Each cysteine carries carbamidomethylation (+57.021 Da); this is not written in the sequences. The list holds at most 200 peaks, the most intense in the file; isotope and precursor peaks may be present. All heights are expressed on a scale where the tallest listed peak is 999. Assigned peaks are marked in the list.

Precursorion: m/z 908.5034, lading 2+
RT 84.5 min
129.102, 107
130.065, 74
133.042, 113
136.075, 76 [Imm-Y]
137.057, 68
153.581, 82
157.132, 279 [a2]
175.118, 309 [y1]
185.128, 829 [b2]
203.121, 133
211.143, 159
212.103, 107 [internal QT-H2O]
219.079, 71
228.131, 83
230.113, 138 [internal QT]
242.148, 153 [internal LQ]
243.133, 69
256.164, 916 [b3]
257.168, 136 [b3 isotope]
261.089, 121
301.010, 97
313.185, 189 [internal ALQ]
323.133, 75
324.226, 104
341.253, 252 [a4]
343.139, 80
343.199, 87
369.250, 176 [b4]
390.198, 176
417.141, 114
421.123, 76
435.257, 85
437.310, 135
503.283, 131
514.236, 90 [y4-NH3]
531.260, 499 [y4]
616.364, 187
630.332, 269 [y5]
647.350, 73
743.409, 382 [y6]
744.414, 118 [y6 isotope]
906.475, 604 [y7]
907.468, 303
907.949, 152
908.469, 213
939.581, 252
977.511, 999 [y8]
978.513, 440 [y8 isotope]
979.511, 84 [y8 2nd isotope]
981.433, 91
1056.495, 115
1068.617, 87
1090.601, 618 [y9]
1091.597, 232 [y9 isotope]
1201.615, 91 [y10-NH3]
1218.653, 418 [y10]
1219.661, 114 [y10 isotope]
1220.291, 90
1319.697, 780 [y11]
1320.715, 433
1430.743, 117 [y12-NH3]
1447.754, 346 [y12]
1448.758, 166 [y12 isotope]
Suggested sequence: LAALQTQLAYLVNQNR (firm)
Chemical formula: C80H134N24O24 | Calculated mass: 1815.0003 Da | Explained intensity: 70% | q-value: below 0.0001
Likely interfering peptide: MECSLEEPLILINEK [z=2] - 261.089 = b2, 390.198 = y3, 503.283 = y4, 616.364 = y5, 939.581 = y8, 1068.617 = y9

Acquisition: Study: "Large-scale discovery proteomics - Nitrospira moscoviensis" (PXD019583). Derived from Nitrospira moscoviensis. Protein cleavage by trypsin. The instrument in this experiment was Q Exactive.